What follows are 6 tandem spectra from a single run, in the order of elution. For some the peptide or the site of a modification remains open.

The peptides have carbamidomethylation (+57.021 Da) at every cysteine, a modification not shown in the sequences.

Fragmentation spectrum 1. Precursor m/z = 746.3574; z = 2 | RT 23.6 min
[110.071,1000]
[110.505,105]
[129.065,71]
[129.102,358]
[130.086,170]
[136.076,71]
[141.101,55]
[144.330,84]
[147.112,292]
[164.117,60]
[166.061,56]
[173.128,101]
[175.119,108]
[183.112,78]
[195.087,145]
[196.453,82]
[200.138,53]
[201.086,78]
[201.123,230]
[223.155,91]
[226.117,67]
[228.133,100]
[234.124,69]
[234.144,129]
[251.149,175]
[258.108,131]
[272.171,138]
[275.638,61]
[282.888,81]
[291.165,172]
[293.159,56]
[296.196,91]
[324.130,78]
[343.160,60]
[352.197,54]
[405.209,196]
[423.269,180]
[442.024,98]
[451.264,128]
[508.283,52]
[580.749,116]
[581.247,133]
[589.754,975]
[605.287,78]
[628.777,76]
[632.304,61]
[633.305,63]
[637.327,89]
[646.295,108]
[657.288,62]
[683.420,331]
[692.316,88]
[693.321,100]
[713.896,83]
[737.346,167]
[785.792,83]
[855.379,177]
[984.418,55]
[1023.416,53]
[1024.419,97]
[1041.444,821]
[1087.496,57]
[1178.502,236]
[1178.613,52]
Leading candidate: VTIHGEYSAENGSK
Probability correct: 99%
Modifications: none; Bonds covered: 11 of 13
Ion assignments:
[110.071,1000] <imm. H>
[110.505,105] <none>
[129.065,71] <none>
[129.102,358] <y1-H2O+>
[130.086,170] <y1-NH3+>
[136.076,71] <imm. Y>
[141.101,55] <none>
[144.330,84] <none>
[147.112,292] <y1+>
[164.117,60] <none>
[166.061,56] <none>
[173.128,101] <a2+>
[175.119,108] <none>
[183.112,78] <b2-H2O+>
[195.087,145] <int. HG>
[196.453,82] <none>
[200.138,53] <none>
[201.086,78] <int. AE>
[201.123,230] <b2+>
[223.155,91] <int. IH-CO>
[226.117,67] <none>
[228.133,100] <none>
[234.124,69] <none>
[234.144,129] <y2+>
[251.149,175] <int. IH>
[258.108,131] <none>
[272.171,138] <none>
[275.638,61] <none>
[282.888,81] <none>
[291.165,172] <y3+>
[293.159,56] <none>
[296.196,91] <b3-H2O+>
[324.130,78] <int. HGE>
[343.160,60] <none>
[352.197,54] <int. TIH>
[405.209,196] <y4+>
[423.269,180] <a4+>
[442.024,98] <none>
[451.264,128] <b4+>
[508.283,52] <b5+>
[580.749,116] <y11-H2O++>
[581.247,133] <y11-NH3++>
[589.754,975] <y11++>
[605.287,78] <y6+>
[628.777,76] <none>
[632.304,61] <none>
[633.305,63] <none>
[637.327,89] <b6+>
[646.295,108] <y12++>
[657.288,62] <none>
[683.420,331] <none>
[692.316,88] <y7+>
[693.321,100] <none>
[713.896,83] <none>
[737.346,167] <prec-H2O++>
[785.792,83] <none>
[855.379,177] <y8+>
[984.418,55] <y9+>
[1023.416,53] <none>
[1024.419,97] <y10-NH3+>
[1041.444,821] <y10+>
[1087.496,57] <b10+>
[1178.502,236] <y11+>
[1178.613,52] <none>

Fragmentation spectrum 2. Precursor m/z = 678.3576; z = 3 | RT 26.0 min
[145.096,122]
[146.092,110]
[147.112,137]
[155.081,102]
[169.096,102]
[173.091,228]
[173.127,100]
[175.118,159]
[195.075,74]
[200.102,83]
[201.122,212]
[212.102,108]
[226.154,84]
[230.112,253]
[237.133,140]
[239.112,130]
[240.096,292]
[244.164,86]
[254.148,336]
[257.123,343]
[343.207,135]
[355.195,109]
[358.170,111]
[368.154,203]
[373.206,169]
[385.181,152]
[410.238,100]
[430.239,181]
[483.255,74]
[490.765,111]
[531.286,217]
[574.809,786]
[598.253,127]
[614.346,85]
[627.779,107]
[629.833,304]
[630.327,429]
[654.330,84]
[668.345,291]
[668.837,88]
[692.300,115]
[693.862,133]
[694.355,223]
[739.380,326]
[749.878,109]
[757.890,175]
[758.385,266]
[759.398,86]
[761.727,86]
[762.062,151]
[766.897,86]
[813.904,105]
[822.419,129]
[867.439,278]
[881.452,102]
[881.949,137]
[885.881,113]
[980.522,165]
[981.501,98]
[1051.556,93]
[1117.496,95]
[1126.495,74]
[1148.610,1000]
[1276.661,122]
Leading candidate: ATVTQQQQPALQAHTSPAR
Probability correct: 99%
Modifications: none; Bonds covered: 16 of 18
Ion assignments:
[145.096,122] <a2+>
[146.092,110] <none>
[147.112,137] <none>
[155.081,102] <b2-H2O+>
[169.096,102] <int. PA>
[173.091,228] <b2+>
[173.127,100] <int. TV-CO>
[175.118,159] <y1+>
[195.075,74] <none>
[200.102,83] <int. QA>
[201.122,212] <int. TV>
[212.102,108] <int. TQ-H2O>
[226.154,84] <none>
[230.112,253] <int. TQ>
[237.133,140] <none>
[239.112,130] <int. HT>
[240.096,292] <none>
[244.164,86] <a3+>
[254.148,336] <b3-H2O+>
[257.123,343] <int. QQ>
[343.207,135] <y3+>
[355.195,109] <b4-H2O+>
[358.170,111] <int. TQQ>
[368.154,203] <none>
[373.206,169] <b4+>
[385.181,152] <int. QQQ>
[410.238,100] <int. QPAL>
[430.239,181] <y4+>
[483.255,74] <b5-H2O+>
[490.765,111] <y9++>
[531.286,217] <y5+>
[574.809,786] <y11++>
[598.253,127] <none>
[614.346,85] <none>
[627.779,107] <none>
[629.833,304] <y12-H2O++>
[630.327,429] <y12-NH3++>
[654.330,84] <none>
[668.345,291] <y6+>
[668.837,88] <none>
[692.300,115] <none>
[693.862,133] <y13-H2O++>
[694.355,223] <y13-NH3++>
[739.380,326] <y7+>
[749.878,109] <none>
[757.890,175] <y14-H2O++>
[758.385,266] <y14-NH3++>
[759.398,86] <none>
[761.727,86] <none>
[762.062,151] <none>
[766.897,86] <y14++>
[813.904,105] <none>
[822.419,129] <y15-NH3++>
[867.439,278] <y8+>
[881.452,102] <y16++>
[881.949,137] <y16++ isotope>
[885.881,113] <none>
[980.522,165] <y9+>
[981.501,98] <y18++>
[1051.556,93] <y10+>
[1117.496,95] <none>
[1126.495,74] <none>
[1148.610,1000] <y11+>
[1276.661,122] <y12+>

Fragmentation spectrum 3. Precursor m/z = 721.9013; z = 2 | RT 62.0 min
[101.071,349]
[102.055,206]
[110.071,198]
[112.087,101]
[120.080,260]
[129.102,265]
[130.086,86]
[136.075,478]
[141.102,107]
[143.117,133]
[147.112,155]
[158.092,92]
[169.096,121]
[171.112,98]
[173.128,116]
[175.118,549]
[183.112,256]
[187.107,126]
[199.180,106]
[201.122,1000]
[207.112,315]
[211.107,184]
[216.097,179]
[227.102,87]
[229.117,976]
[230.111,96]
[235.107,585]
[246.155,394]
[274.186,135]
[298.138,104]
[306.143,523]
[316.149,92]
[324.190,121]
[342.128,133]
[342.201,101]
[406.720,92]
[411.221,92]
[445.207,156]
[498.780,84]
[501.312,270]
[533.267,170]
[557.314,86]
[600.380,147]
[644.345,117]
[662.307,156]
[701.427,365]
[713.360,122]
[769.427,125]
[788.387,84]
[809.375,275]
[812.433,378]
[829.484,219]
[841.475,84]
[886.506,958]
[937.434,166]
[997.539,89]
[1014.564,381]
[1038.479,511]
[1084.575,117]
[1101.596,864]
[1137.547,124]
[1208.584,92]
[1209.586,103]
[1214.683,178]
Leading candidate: EVISQGQTVNLVR
Probability correct: 99%
Modifications: none; Bonds covered: 10 of 12
Ion assignments:
[101.071,349] <imm. Q>
[102.055,206] <a1+>
[110.071,198] <none>
[112.087,101] <imm. R-NH3>
[120.080,260] <none>
[129.102,265] <none>
[130.086,86] <none>
[136.075,478] <none>
[141.102,107] <none>
[143.117,133] <none>
[147.112,155] <none>
[158.092,92] <y1-NH3+>
[169.096,121] <none>
[171.112,98] <none>
[173.128,116] <none>
[175.118,549] <y1+>
[183.112,256] <none>
[187.107,126] <none>
[199.180,106] <none>
[201.122,1000] <a2+>
[207.112,315] <none>
[211.107,184] <b2-H2O+>
[216.097,179] <int. SQ>
[227.102,87] <none>
[229.117,976] <b2+>
[230.111,96] <int. QT>
[235.107,585] <none>
[246.155,394] <none>
[274.186,135] <y2+>
[298.138,104] <none>
[306.143,523] <none>
[316.149,92] <none>
[324.190,121] <b3-H2O+>
[342.128,133] <none>
[342.201,101] <b3+>
[406.720,92] <none>
[411.221,92] <b4-H2O+>
[445.207,156] <none>
[498.780,84] <y9-H2O++>
[501.312,270] <y4+>
[533.267,170] <none>
[557.314,86] <none>
[600.380,147] <y5+>
[644.345,117] <none>
[662.307,156] <none>
[701.427,365] <y6+>
[713.360,122] <none>
[769.427,125] <none>
[788.387,84] <none>
[809.375,275] <none>
[812.433,378] <none>
[829.484,219] <y7+>
[841.475,84] <none>
[886.506,958] <y8+>
[937.434,166] <none>
[997.539,89] <y9-NH3+>
[1014.564,381] <y9+>
[1038.479,511] <none>
[1084.575,117] <y10-NH3+>
[1101.596,864] <y10+>
[1137.547,124] <none>
[1208.584,92] <none>
[1209.586,103] <none>
[1214.683,178] <y11+>
Probable co-eluting peptide: YAAVTQFEATDAR, 2+, precursor 721.85. Ions: b2+ 235.107, y2+ 246.155, b3+ 306.143, y5+ 533.267, y6+ 662.307, y7+ 809.375, y8+ 937.434, y9+ 1038.479, y10+ 1137.547, y11+ 1208.584

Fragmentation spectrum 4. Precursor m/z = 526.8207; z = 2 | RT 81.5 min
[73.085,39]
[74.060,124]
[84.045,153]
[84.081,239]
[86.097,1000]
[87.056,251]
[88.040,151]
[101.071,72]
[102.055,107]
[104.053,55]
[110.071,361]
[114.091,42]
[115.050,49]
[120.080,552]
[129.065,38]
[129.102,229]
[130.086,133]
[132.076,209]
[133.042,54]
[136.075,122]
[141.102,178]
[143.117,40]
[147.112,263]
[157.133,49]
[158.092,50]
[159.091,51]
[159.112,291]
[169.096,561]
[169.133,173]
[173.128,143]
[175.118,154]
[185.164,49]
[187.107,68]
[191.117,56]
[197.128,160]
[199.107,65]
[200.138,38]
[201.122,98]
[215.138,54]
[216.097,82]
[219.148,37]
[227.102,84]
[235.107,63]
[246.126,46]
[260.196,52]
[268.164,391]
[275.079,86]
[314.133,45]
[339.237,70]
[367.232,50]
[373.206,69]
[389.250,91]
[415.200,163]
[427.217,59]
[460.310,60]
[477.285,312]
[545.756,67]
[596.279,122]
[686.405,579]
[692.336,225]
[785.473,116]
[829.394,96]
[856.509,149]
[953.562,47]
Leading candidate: VPAVPESLLK
Probability correct: 99%
Modifications: none; Bonds covered: 7 of 9
Ion assignments:
[73.085,39] <none>
[74.060,124] <none>
[84.045,153] <imm. E-H2O>
[84.081,239] <imm. K-NH3>
[86.097,1000] <imm. L/I>
[87.056,251] <none>
[88.040,151] <none>
[101.071,72] <none>
[102.055,107] <imm. E>
[104.053,55] <none>
[110.071,361] <none>
[114.091,42] <none>
[115.050,49] <none>
[120.080,552] <none>
[129.065,38] <none>
[129.102,229] <y1-H2O+>
[130.086,133] <y1-NH3+>
[132.076,209] <none>
[133.042,54] <none>
[136.075,122] <none>
[141.102,178] <none>
[143.117,40] <none>
[147.112,263] <y1+>
[157.133,49] <none>
[158.092,50] <none>
[159.091,51] <none>
[159.112,291] <none>
[169.096,561] <none>
[169.133,173] <a2+>
[173.128,143] <none>
[175.118,154] <none>
[185.164,49] <none>
[187.107,68] <none>
[191.117,56] <none>
[197.128,160] <b2+>
[199.107,65] <none>
[200.138,38] <none>
[201.122,98] <none>
[215.138,54] <none>
[216.097,82] <none>
[219.148,37] <none>
[227.102,84] <none>
[235.107,63] <none>
[246.126,46] <none>
[260.196,52] <y2+>
[268.164,391] <b3+>
[275.079,86] <none>
[314.133,45] <int. PES>
[339.237,70] <a4+>
[367.232,50] <b4+>
[373.206,69] <none>
[389.250,91] <none>
[415.200,163] <none>
[427.217,59] <int. PESL>
[460.310,60] <y4+>
[477.285,312] <y9++>
[545.756,67] <none>
[596.279,122] <none>
[686.405,579] <y6+>
[692.336,225] <none>
[785.473,116] <y7+>
[829.394,96] <none>
[856.509,149] <y8+>
[953.562,47] <y9+>

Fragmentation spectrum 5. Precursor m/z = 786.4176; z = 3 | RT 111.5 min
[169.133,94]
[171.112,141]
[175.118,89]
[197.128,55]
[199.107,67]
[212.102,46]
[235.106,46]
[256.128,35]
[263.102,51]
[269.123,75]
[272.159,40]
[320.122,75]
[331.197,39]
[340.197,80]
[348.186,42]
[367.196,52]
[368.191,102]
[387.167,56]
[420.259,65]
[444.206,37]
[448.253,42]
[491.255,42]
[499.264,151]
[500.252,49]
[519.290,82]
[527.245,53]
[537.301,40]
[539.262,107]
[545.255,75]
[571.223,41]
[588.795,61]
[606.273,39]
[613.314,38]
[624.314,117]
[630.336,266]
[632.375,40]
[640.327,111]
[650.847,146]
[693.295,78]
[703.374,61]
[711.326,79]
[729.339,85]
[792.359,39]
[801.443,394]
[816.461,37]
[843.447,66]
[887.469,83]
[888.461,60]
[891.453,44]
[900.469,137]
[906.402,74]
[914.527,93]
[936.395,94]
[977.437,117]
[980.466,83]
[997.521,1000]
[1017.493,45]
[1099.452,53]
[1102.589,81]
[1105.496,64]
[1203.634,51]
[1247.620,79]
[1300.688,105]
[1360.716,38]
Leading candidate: TPSASTPSPPGPVAIPGGGVPLNMR
Probability correct: 90%
Modifications: none; Bonds covered: 11 of 24
Ion assignments:
[169.133,94] <int. PV-CO>
[171.112,141] <a2+>
[175.118,89] <y1+>
[197.128,55] <int. PV>
[199.107,67] <b2+>
[212.102,46] <int. PGG>
[235.106,46] <none>
[256.128,35] <int. PSA>
[263.102,51] <none>
[269.123,75] <int. PGGG>
[272.159,40] <none>
[320.122,75] <none>
[331.197,39] <none>
[340.197,80] <none>
[348.186,42] <none>
[367.196,52] <none>
[368.191,102] <int. PGGGV>
[387.167,56] <none>
[420.259,65] <none>
[444.206,37] <b5+>
[448.253,42] <int. PPGPV>
[491.255,42] <none>
[499.264,151] <y10++>
[500.252,49] <none>
[519.290,82] <int. PPGPVA>
[527.245,53] <b6-H2O+>
[537.301,40] <none>
[539.262,107] <none>
[545.255,75] <b6+>
[571.223,41] <none>
[588.795,61] <none>
[606.273,39] <none>
[613.314,38] <y5-NH3+>
[624.314,117] <none>
[630.336,266] <y5+>
[632.375,40] <none>
[640.327,111] <none>
[650.847,146] <none>
[693.295,78] <none>
[703.374,61] <none>
[711.326,79] <b8-H2O+>
[729.339,85] <b8+>
[792.359,39] <none>
[801.443,394] <none>
[816.461,37] <none>
[843.447,66] <y8+>
[887.469,83] <none>
[888.461,60] <none>
[891.453,44] <none>
[900.469,137] <y9+>
[906.402,74] <none>
[914.527,93] <none>
[936.395,94] <none>
[977.437,117] <none>
[980.466,83] <b11+>
[997.521,1000] <y10+>
[1017.493,45] <none>
[1099.452,53] <none>
[1102.589,81] <none>
[1105.496,64] <none>
[1203.634,51] <none>
[1247.620,79] <b14+>
[1300.688,105] <none>
[1360.716,38] <b15+>
Probable co-eluting peptide: GLTPTGMLPSGVLSGGK, 2+, precursor 786.43. Ions: b3+ 272.159, y4+ 348.186, y9+ 801.443, y10+ 914.527, y12+ 1102.589, y13+ 1203.634, y14+ 1300.688

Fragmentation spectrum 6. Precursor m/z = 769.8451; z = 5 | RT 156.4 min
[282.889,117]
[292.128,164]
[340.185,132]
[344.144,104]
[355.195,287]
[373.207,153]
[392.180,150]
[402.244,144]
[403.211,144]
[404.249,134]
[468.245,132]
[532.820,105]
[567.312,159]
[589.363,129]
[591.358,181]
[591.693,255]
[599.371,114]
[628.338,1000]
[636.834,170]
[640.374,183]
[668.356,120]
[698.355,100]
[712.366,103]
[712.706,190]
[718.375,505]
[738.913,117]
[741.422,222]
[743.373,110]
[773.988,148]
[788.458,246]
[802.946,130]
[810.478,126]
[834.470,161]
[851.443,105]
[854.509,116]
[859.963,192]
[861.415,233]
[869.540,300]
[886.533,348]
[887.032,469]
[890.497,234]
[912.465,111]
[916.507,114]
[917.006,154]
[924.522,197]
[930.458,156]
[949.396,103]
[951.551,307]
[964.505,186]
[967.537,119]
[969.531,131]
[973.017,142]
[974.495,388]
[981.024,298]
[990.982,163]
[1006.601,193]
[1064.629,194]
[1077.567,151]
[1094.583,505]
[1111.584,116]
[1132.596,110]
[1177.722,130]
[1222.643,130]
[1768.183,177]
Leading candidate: KIAELEMGLLHLQQNIEIPEISLLIHPIITNIAK
Probability correct: 60%
Ion assignments:
[282.889,117] <none>
[292.128,164] <none>
[340.185,132] <none>
[344.144,104] <none>
[355.195,287] <none>
[373.207,153] <none>
[392.180,150] <none>
[402.244,144] <none>
[403.211,144] <none>
[404.249,134] <none>
[468.245,132] <none>
[532.820,105] <none>
[567.312,159] <none>
[589.363,129] <none>
[591.358,181] <y16+++>
[591.693,255] <y16+++ isotope>
[599.371,114] <none>
[628.338,1000] <none>
[636.834,170] <none>
[640.374,183] <none>
[668.356,120] <none>
[698.355,100] <none>
[712.366,103] <none>
[712.706,190] <none>
[718.375,505] <none>
[738.913,117] <b13++>
[741.422,222] <none>
[743.373,110] <none>
[773.988,148] <none>
[788.458,246] <none>
[802.946,130] <b14++>
[810.478,126] <none>
[834.470,161] <none>
[851.443,105] <b15-NH3++>
[854.509,116] <none>
[859.963,192] <b15++>
[861.415,233] <none>
[869.540,300] <y8+>
[886.533,348] <y16++>
[887.032,469] <y16++ isotope>
[890.497,234] <none>
[912.465,111] <none>
[916.507,114] <b16++>
[917.006,154] <b16++ isotope>
[924.522,197] <none>
[930.458,156] <none>
[949.396,103] <none>
[951.551,307] <none>
[964.505,186] <none>
[967.537,119] <none>
[969.531,131] <none>
[973.017,142] <none>
[974.495,388] <none>
[981.024,298] <b17++>
[990.982,163] <none>
[1006.601,193] <y9+>
[1064.629,194] <none>
[1077.567,151] <none>
[1094.583,505] <none>
[1111.584,116] <none>
[1132.596,110] <none>
[1177.722,130] <none>
[1222.643,130] <none>
[1768.183,177] <none>

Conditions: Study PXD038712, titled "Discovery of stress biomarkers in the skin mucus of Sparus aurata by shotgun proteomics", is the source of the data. The material is from Sparus aurata. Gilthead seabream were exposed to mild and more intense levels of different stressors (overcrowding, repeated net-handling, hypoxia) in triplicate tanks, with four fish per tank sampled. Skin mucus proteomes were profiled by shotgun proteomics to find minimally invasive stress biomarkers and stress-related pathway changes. Recorded for this sample: material: skin mucus; treatment: hypoxia. The proteins were cleaved with trypsin. The data come from Q Exactive.